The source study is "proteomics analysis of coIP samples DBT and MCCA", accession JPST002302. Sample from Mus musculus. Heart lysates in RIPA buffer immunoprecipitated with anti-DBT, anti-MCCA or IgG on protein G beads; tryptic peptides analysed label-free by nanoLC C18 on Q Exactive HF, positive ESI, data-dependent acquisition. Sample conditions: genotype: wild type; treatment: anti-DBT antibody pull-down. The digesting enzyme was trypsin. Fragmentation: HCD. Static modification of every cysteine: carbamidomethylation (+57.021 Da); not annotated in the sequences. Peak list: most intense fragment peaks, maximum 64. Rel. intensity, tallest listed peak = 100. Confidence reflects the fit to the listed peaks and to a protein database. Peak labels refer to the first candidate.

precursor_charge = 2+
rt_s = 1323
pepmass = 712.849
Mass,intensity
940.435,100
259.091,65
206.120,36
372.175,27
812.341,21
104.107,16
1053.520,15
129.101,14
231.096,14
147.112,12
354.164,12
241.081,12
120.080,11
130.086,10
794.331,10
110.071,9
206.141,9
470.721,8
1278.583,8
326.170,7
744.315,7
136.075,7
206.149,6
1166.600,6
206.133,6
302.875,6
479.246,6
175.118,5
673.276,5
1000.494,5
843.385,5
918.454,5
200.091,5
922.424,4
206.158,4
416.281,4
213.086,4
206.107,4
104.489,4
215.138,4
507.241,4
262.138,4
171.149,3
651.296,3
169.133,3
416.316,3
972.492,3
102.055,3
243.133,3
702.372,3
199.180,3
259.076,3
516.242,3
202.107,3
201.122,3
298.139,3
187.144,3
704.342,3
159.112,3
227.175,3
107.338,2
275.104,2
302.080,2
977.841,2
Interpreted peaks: y1 +K = 147.11, y2 +D = 262.14, y5 +PE[Cation:Na]Y = 673.28, y6 +A = 744.32, y7 +V = 843.39, y8 +P = 940.44, y8++ = 470.72, y9 +I = 1053.52, y10 +I = 1166.60, b2 +EE = 259.09, b3 +I = 372.18, b9 = 1000.49, b11 +YD = 1278.58, y1-H2O = 129.10, y1-NH3 = 130.09, y8-H2O = 922.42, b2-H2O = 241.08, b3-H2O = 354.16, a1 = 102.06, a2 = 231.10, a9 = 972.49, internal II-CO = 199.18, internal EI-CO = 215.14, internal II = 227.18, internal EI = 243.13, internal PVAPE[Cation:Na] = 516.24, imm(Y) = 136.08
Peptide candidates:
  EEIIPVAPEYDK, carrying a sodium ion in place of a proton (+21.982 Da) at an undetermined site: strong, 90%
Protein match: Medium-chain specific acyl-CoA dehydrogenase, mitochondrial (Acadm, P45952)
Residues: 58-69
Protein's organism: Mus musculus
Observed mass: 1423.683 Da